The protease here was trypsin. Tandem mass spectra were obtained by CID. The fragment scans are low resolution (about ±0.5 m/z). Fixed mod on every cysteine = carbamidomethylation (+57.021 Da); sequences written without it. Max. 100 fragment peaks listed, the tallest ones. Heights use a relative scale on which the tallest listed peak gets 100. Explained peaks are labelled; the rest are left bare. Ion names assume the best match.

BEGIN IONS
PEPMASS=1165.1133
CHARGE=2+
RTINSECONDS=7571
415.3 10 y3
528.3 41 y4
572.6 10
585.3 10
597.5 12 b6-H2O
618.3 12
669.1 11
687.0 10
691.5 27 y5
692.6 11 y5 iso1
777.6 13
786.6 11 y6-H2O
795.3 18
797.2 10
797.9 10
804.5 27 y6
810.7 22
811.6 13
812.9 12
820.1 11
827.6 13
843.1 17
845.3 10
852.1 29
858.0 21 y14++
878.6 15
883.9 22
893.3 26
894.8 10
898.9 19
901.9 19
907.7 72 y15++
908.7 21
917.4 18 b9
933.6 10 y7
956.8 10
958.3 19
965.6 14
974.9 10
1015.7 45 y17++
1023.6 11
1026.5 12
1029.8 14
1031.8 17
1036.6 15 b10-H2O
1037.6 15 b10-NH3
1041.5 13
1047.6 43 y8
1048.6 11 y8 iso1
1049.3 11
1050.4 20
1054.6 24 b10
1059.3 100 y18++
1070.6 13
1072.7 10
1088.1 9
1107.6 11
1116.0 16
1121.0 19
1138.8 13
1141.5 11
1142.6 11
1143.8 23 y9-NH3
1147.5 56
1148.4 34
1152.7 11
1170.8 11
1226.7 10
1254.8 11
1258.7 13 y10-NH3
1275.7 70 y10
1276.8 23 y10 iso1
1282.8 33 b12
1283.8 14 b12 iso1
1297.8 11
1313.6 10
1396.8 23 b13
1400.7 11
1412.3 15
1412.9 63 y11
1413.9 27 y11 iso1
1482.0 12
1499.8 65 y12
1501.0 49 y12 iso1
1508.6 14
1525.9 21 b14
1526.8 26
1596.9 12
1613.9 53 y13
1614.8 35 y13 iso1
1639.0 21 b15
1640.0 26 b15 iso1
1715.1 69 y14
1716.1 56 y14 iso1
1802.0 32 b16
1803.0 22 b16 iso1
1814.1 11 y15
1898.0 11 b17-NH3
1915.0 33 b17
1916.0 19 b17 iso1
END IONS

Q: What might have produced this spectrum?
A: VLSTDVTNSHDINELYLFLK(+8)
Confidence: 99%
Could also be: -

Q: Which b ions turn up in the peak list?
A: b9, b10, b12, b13, b14, b15, b16 and b17.

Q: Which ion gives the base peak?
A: The identity of the m/z 1059.3 peak is y18++: the last 18 residues (STDVTNSHDINELYLFLK), charge 2+.

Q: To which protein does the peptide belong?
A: Uncharacterized protein (NWMN_2444, A0A0H3KIY0), residues 59 to 78.

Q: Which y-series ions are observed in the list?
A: y3, y4, y5, y6, y7, y8, y10, y11, y12, y13, y14, y15, y17 and y18.